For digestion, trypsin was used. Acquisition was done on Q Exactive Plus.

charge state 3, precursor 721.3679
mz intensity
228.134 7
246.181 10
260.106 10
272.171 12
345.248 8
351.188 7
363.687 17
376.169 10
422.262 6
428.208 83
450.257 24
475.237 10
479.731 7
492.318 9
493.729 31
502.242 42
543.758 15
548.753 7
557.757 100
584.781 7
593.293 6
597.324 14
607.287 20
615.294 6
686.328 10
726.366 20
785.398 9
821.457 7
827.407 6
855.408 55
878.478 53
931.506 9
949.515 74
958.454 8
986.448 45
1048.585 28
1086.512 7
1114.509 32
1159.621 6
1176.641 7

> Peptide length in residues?
19 residues in total.

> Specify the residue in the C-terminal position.
K (lysine).

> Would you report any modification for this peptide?
No, there is none to report.

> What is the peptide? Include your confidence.
RGHVFEEMQVAGTPMFVVK
Probability correct: 99%

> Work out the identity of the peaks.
{"557.76": "b9 2+", "428.21": "b7 2+", "949.52": "y9", "855.41": "b7", "878.48": "y8", "986.45": "b8", "1114.51": "b9", "493.73": "b8 2+", "1048.59": "y10", "450.26": "b4", "726.37": "b6", "607.29": "b10 2+", "363.69": "b6 2+", "597.32": "b5", "475.24": "int(PMFV)", "246.18": "y2", "376.17": "int(PMF)", "260.11": "int(MQ)", "492.32": "y4", "931.51": "y9-H2O", "958.45": "a8", "345.25": "y3", "548.75": "b9-H2O 2+", "351.19": "b3", "1086.51": "a9", "228.13": "int(QV)", "821.46": "y7", "1176.64": "y11", "1159.62": "y11-NH3", "422.26": "a4"}

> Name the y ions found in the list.
y2, y3, y4, y7, y8, y9, y10 and y11.